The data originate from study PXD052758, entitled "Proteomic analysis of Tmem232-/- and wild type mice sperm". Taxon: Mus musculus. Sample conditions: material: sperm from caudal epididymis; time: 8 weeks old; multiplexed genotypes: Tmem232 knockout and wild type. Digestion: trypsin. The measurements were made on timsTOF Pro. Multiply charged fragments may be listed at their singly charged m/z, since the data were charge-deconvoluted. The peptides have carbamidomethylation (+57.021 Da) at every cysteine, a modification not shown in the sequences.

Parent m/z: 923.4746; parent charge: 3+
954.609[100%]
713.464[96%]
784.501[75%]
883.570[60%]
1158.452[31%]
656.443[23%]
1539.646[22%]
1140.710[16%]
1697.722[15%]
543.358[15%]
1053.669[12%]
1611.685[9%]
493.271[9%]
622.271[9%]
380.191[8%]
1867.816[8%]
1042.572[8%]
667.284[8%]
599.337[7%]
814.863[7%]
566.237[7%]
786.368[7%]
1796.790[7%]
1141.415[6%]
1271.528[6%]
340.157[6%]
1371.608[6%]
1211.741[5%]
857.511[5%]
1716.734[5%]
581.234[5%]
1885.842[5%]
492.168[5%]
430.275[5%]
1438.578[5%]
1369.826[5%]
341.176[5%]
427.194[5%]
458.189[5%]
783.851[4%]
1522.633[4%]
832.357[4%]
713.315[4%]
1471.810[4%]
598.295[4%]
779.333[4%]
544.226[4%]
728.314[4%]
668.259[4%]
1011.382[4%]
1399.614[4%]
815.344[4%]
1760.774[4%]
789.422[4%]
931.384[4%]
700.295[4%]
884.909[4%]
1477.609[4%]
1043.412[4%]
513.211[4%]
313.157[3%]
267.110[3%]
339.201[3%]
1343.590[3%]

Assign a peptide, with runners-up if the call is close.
{"NKYCTFNDDIQGTASVAVAGLLAALR": "firm, 99%"}

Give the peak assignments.
430.275 y4; 543.358 y5; 656.443 y6; 713.464 y7; 784.501 y8; 883.570 y9; 954.609 y10; 1053.669 y11; 1140.710 y12; 1211.741 y13; 1369.826 y15; 566.237 b4; 667.284 b5; 1043.412 b8; 1158.452 b9; 1271.528 b10; 700.295 b11^2; 779.333 b13^2; 814.863 b14^2; 1885.842 b17; 1042.572 y21-H2O^2; 513.211 b8-H2O^2; 1141.415 b9-NH3; 1539.646 b13-H2O; 1611.685 b14-NH3; 1697.722 b15-H2O; 1796.790 b16-H2O; 1867.816 b17-H2O; 458.189 internal NDDI; 492.168 internal FNDD

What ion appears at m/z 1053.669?
What appears at m/z 1053.669 is y11, namely the last 11 residues (VAVAGLLAALR), charge 1+.

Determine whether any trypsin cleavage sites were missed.
Number missed: 1, directly after K2.